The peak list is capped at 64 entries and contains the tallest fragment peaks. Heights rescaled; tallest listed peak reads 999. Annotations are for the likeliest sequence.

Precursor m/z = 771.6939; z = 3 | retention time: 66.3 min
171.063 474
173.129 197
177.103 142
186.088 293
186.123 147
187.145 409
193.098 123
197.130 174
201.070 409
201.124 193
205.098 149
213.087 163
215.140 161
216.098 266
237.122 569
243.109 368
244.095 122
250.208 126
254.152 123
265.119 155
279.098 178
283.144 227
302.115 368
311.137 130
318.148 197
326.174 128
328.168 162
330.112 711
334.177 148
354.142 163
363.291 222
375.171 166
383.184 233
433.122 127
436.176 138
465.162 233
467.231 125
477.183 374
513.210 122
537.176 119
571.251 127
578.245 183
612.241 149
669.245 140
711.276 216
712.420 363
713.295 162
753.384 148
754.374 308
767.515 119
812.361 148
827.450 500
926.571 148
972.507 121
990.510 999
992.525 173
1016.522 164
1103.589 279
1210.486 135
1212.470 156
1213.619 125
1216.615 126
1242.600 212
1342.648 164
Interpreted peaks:
internal QGG	243.109
y2	250.208
a2	302.115
b2	330.112
internal GYL	334.177
y3	363.291
internal YDEG	465.162
b3	477.183
b5	711.276
y6	712.420
y7	827.450
y8-H2O	972.507
y8	990.510
y9	1103.589
b10	1210.486
y10-H2O	1213.619
Match: TC[+125.0477]FYAEQGGQIYDEGYLVK[+4.0251] (90%)
Protein: Alanine--tRNA ligase, cytoplasmic (AARS1, P49588)
Residues: 532-550
Species: Homo sapiens
Measured neutral mass: 2312.060 Da

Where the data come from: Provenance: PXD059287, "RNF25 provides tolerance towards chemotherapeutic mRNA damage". Sample organism: Homo sapiens. SILAC HAP1 lysates (RIPA, 500 mM NaCl, sonication) pooled 1:1:1, acetone precipitated, trypsin digested; diGly antibody or TiO2 enrichment, SCX fractionation, StageTips; nanoLC C18 55 cm, DDA top15 HCD on Orbitrap. Experimental condition: strain: HAP1; material: cells; dose: 5 µM; time: 4 hours; extract: diGly (ubiquitin remnant) peptide enrichment. enzyme=trypsin. The spectra come from Q Exactive Plus, and fragmentation was by HCD.